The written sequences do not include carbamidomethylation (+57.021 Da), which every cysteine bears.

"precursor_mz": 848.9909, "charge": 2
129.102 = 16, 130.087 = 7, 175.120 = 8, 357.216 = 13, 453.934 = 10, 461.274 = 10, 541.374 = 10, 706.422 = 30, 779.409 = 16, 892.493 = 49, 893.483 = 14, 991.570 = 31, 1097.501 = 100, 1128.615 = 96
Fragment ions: 461.27 is y4+, 779.41 is y7+ +GNF, 892.49 is y8+ +L, 991.57 is y9+ +V, 1128.62 is y10+ +H, 357.22 is b3+ +IKD, 706.42 is b6+ +VIH, 129.10 is y1-H2O+, 130.09 is y1-NH3+
Best match: IKDVIHVLGNFSNLK
Certainty: 90%
Formula: C78H129N21O21
Calculated monoisotopic mass: 1695.9672 Da
Bonds covered: 6 of 14
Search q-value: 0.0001
Source protein: 25S rRNA (Cytosine-C(5))-methyltransferase nop2 (LOC113505801, A0A7E5WUC3)
Neutral mass: 1695.967 Da
Residues whose order the peaks leave open: I1-D3, V4-I5, G9-F11, S12-K15

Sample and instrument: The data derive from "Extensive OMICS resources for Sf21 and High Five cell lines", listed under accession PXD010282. Species listed for the study: Spodoptera frugiperda and Trichoplusia ni. Digestion of the proteins employed trypsin. Peaks come from MaxQuant's processed lists, in which most multiply charged fragments are given as 1+.